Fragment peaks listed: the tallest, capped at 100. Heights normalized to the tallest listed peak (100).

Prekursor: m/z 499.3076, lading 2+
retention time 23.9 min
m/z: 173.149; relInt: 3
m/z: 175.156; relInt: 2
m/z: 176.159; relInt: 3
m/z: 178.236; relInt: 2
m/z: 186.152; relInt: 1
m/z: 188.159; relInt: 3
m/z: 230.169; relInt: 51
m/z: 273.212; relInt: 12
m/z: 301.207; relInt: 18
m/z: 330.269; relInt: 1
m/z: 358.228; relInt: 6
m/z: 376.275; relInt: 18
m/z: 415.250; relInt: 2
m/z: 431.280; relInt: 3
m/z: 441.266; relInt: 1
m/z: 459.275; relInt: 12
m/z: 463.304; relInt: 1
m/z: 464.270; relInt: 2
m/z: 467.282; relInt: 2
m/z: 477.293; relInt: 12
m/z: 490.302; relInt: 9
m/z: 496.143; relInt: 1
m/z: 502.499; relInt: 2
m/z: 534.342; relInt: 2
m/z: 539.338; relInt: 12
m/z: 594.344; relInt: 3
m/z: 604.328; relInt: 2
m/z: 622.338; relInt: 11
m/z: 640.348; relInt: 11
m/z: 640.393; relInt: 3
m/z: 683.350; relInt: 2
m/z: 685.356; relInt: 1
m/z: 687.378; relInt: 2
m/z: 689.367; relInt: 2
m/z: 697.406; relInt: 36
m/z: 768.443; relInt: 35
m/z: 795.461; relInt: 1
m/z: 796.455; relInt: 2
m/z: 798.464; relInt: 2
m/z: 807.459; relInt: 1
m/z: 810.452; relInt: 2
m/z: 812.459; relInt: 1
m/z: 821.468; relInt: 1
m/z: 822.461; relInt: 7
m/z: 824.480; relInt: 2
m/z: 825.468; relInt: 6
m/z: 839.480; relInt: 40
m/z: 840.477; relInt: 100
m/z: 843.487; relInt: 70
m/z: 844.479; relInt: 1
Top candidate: no confident match
Observed mass: 996.601 Da

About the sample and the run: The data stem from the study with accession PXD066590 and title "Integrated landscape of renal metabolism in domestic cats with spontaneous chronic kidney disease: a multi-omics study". Material from Felis catus was analysed. The study profiles metabolic reprogramming in the kidneys of domestic cats with spontaneous chronic kidney disease, comparing healthy controls, early-stage (IRIS 1/2) and late-stage (IRIS 3/4) CKD. Renal cortex and medulla proteomes were measured with TMT 6-plex multiplexing, with pooled reference channels in every set, alongside serum metabolomics and tissue RNA-seq. The sample: material: kidney cortex. Proteolysis: trypsin. MS used: Orbitrap Fusion Lumos.